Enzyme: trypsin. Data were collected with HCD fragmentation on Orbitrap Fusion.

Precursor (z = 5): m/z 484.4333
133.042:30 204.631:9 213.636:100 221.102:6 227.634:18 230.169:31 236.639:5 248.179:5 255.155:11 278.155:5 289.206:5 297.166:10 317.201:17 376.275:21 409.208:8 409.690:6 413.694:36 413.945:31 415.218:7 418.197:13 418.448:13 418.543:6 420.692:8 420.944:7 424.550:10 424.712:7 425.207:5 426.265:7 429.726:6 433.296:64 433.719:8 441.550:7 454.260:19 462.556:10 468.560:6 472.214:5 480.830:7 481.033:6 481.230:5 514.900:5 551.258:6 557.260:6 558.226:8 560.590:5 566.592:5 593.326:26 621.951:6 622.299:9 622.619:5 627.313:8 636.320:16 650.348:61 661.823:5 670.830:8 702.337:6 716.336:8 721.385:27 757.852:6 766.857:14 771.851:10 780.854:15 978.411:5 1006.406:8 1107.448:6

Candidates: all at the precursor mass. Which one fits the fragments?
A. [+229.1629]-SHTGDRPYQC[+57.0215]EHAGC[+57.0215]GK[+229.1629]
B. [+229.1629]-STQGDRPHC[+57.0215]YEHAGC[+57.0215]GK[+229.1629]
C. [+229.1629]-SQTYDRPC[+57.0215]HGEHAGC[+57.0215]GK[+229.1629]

[+229.1629]-SHTGDRPYQC[+57.0215]EHAGC[+57.0215]GK[+229.1629], listed as A. b and y ions matched in the spectrum: 17 for A, 11 for B and 11 for C.

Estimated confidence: 0.99
Annotated peaks:
ion	m/z
imm(C(cam))	133.042
b2(2+)	227.634
tag ion	230.169
b3(2+)	278.155
a1	289.206
y3(2+)	297.166
b1	317.201
y1	376.275
b9(3+)	424.550
a2	426.265
y6(2+)	429.726
y2	433.296
b6-17(2+)	433.719
b2	454.260
precursor-18(5+)	480.830
precursor-17(5+)	481.033
precursor-17(5+) isotope	481.230
b12(3+)	566.592
y3	593.326
y14(3+)	621.951
b9-18(2+)	627.313
b9(2+)	636.320
y4	650.348
b10(2+)	716.336
y5	721.385
b11-18(2+)	771.851
b11(2+)	780.854